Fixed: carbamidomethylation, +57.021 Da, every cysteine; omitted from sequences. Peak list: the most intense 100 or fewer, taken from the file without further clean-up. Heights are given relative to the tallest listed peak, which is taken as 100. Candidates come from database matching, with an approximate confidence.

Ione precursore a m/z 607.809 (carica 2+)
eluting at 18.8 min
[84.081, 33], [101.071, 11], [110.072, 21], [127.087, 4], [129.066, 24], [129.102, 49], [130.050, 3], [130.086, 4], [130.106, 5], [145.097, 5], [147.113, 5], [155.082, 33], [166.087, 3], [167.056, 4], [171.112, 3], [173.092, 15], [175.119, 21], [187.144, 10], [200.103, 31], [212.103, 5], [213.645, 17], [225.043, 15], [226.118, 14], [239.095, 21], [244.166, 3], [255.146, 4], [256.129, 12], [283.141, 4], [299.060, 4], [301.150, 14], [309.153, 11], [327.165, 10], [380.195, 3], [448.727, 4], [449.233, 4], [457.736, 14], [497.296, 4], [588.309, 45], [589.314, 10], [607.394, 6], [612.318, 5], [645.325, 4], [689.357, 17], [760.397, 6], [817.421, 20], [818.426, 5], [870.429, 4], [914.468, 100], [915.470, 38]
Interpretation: GAATPGATPGASTR
Confidence: 99%
PTMs: none
Formula: C49H83N17O19
Theoretical neutral mass: 1213.6051 Da
From protein: TOG domain-containing protein (DPMN_058383, A0A9D4HG22)
Position in protein: 300-313
Order not fixed by the main ion series: G1-A2, P9-T13
Identified fragments:
m/z 175.12: y(1)
m/z 588.31: y(6)
m/z 689.36: y(7)
m/z 760.40: y(8)
m/z 817.42: y(9)
m/z 914.47: y(10)
m/z 457.74: y(10)++
m/z 129.07: b(2)
m/z 200.10: b(3)
m/z 301.15: b(4)
m/z 283.14: b(4)-H2O
m/z 380.20: b(5)-H2O
m/z 101.07: a(2)
m/z 127.09: PG-CO internal
m/z 145.10: AT-CO internal
m/z 155.08: PG internal
m/z 173.09: AT internal
m/z 226.12: PGA internal
m/z 256.13: TPG internal
m/z 327.17: ATPG internal
m/z 589.31: y(6) iso1
m/z 818.43: y(9) iso1
m/z 915.47: y(10) iso1

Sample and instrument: The sample originates from Dreissena polymorpha. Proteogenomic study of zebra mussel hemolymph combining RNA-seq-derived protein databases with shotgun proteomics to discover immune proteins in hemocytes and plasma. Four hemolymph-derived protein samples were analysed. Proteins run briefly into SDS-PAGE, excised as a single band, trypsin digested; peptides analysed by LC-MS/MS on a Q Exactive HF. Digestion protease: trypsin.